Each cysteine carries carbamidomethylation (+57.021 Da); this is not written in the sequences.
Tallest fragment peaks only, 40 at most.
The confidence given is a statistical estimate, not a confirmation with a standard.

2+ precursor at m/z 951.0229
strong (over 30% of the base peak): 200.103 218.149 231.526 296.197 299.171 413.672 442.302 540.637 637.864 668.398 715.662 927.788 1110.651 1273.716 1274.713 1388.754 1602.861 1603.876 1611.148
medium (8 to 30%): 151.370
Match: VAQTLDYSLNKPEPVVK
Reliability: high, 90%
Modified residues: none; Precursor mass error: +0.4 ppm; Backbone bonds with an ion: 6 of 16; From protein: YD repeat protein (Fjoh_2667, A5FDH9); Observed mass: 1900.031 Da; Order not fixed by the main ion series: V1-Q3, T4-L5, S8-K11, P12-E13, P14-K17
Labelled peaks:
- internal AQ, 200.103
- internal PVV, 296.197
- b3, 299.171
- y4, 442.302
- y6, 668.398
- y10, 1110.651
- y11, 1273.716
- y11 iso1, 1274.713
- y12, 1388.754
- y14, 1602.861
- y14 iso1, 1603.876

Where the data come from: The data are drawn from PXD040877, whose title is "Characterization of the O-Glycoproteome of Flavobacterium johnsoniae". The sample is from Flavobacterium johnsoniae UW101. Experimental condition: strain: UW101; extract: SDS-PAGE gel bands, trypsin digest. The protease here was trypsin. What were the spectra measured on? Orbitrap Fusion Lumos.